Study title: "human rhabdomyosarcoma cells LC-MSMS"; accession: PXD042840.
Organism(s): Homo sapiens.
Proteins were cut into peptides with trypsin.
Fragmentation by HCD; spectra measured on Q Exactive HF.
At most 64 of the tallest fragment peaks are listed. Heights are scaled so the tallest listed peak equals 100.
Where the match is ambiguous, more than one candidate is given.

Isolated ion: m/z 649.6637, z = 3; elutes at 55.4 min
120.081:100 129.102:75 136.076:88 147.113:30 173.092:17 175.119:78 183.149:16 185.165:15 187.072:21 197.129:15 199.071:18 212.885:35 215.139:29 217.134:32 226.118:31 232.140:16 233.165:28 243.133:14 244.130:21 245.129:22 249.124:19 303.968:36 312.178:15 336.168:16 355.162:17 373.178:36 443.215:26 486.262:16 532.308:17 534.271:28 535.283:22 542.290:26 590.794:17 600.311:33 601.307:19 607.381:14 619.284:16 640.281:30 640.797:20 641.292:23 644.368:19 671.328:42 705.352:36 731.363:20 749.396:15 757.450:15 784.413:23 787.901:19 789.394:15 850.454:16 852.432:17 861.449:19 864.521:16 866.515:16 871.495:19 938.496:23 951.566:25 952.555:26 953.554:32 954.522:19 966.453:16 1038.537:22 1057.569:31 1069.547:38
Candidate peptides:
- DKELYTQN[Deamidated]GILHMLDR (0.99)
Elemental formula: C84H135N23O28S | Error: +6.4 ppm | Matched intensity: 33% | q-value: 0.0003 | Taxon: Homo sapiens | Stretches of unproven order: D1-K2, Y5-Q7, G9-I10, M13-D15
Annotated peaks:
120.081 100 unassigned
129.102 75 unassigned
136.076 88 imm(Y)
147.113 30 unassigned
173.092 17 unassigned
175.119 78 y1
183.149 16 unassigned
185.165 15 unassigned
187.072 21 unassigned
197.129 15 unassigned
199.071 18 unassigned
212.885 35 unassigned
215.139 29 unassigned
217.134 32 unassigned
226.118 31 b2-18
232.140 16 unassigned
233.165 28 unassigned
243.133 14 unassigned
244.130 21 b2
245.129 22 unassigned
249.124 19 unassigned
303.968 36 unassigned
312.178 15 unassigned
336.168 16 y5^2
355.162 17 b3-18
373.178 36 b3
443.215 26 unassigned
486.262 16 b4
532.308 17 unassigned
534.271 28 y4
535.283 22 y9^2
542.290 26 unassigned
590.794 17 y10-17^2
600.311 33 unassigned
601.307 19 unassigned
607.381 14 unassigned
619.284 16 unassigned
640.281 30 unassigned
640.797 20 unassigned
641.292 23 unassigned
644.368 19 unassigned
671.328 42 y5
705.352 36 unassigned
731.363 20 y12^2
749.396 15 unassigned
757.450 15 unassigned
784.413 23 y6
787.901 19 y13^2
789.394 15 unassigned
850.454 16 unassigned
852.432 17 y14^2
861.449 19 unassigned
864.521 16 unassigned
866.515 16 unassigned
871.495 19 unassigned
938.496 23 unassigned
951.566 25 unassigned
952.555 26 unassigned
953.554 32 unassigned
954.522 19 y8
966.453 16 unassigned
1038.537 22 unassigned
1057.569 31 unassigned
1069.547 38 y9